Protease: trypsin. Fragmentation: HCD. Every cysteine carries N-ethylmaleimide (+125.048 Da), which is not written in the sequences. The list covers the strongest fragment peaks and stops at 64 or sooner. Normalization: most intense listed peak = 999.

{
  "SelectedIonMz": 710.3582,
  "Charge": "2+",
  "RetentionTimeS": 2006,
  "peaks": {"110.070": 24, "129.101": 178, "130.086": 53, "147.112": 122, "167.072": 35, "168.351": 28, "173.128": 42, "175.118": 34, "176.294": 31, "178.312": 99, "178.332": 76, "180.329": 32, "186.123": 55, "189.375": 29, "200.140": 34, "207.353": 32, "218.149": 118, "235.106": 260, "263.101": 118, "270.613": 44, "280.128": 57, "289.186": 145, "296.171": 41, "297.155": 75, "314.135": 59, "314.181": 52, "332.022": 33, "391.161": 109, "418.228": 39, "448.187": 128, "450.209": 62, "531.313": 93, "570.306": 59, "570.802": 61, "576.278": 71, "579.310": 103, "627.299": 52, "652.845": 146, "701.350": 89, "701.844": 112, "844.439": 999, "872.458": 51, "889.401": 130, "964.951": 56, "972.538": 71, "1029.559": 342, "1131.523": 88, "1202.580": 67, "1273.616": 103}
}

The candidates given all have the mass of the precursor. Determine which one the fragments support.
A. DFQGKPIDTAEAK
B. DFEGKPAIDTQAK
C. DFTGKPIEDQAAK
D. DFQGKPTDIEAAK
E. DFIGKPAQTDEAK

Best fit: D

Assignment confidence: very high, 99%
Explained peaks:
147.11  y1
218.15  y2
289.19  y3
418.23  y4
531.31  y5
844.44  y8
972.54  y9
1029.56  y10
579.31  y11²⁺
652.85  y12²⁺
263.10  b2
391.16  b3
448.19  b4
576.28  b5
889.40  b8
1131.52  b10
1202.58  b11
1273.62  b12
129.10  y1-H2O
130.09  y1-NH3
200.14  y2-H2O
570.31  y11-H2O²⁺
570.80  y11-NH3²⁺
235.11  a2
701.35  parent-H2O²⁺
701.84  parent-NH3²⁺
186.12  internal GK
314.14  internal PTD
314.18  internal QGK
627.30  internal PTDIEA